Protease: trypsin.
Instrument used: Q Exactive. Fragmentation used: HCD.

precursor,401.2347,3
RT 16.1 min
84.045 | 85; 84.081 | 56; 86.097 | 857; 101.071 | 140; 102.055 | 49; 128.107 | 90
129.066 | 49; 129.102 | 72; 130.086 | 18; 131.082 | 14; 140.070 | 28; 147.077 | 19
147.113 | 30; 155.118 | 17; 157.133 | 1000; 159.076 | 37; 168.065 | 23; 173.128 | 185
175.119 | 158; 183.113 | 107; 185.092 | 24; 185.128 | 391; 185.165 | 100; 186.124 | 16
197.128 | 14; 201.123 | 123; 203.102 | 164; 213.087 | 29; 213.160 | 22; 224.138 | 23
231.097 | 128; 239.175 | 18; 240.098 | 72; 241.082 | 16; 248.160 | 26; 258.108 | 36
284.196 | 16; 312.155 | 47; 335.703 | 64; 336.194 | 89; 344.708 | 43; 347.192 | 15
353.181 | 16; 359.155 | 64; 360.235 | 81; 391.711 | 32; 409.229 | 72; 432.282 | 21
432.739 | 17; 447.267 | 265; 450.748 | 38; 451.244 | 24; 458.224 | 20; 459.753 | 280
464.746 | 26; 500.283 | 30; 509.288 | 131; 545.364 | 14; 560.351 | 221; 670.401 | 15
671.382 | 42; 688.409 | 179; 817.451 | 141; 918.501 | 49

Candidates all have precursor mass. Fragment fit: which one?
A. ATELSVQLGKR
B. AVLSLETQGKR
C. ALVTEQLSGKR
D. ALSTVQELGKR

Selected: C, ALVTEQLSGKR. Per candidate, the matched b and y ions number 2 for A, 5 for B, 14 for C and 4 for D.

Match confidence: 99%
Labelled peaks: imm. E-H2O (84.045), imm. K-NH3 (84.081), imm. L/I (86.097), imm. Q (101.071), imm. E (102.055), a2 (157.133), internal VT-CO (173.128), y1 (175.119), internal VT-H2O (183.113), b2 (185.128), internal LV-CO (185.165), internal GK (186.124), internal VT (201.123), internal TE-CO (203.102), internal TE-H2O (213.087), internal LV (213.160), y4++ (224.138), internal TE (231.097), internal EQ-H2O (240.098), internal EQ (258.108), b3 (284.196), y6-H2O++ (335.703), y6-NH3++ (336.194), y6++ (344.708), internal TEQ (359.155), y3 (360.235), y7++ (409.229), y4 (447.267), y8-H2O++ (450.748), y8-NH3++ (451.244), internal VTEQ (458.224), y8++ (459.753), y9-H2O++ (500.283), y9++ (509.288), y5 (560.351), y6-H2O (670.401), y6-NH3 (671.382), y6 (688.409), y7 (817.451), y8 (918.501)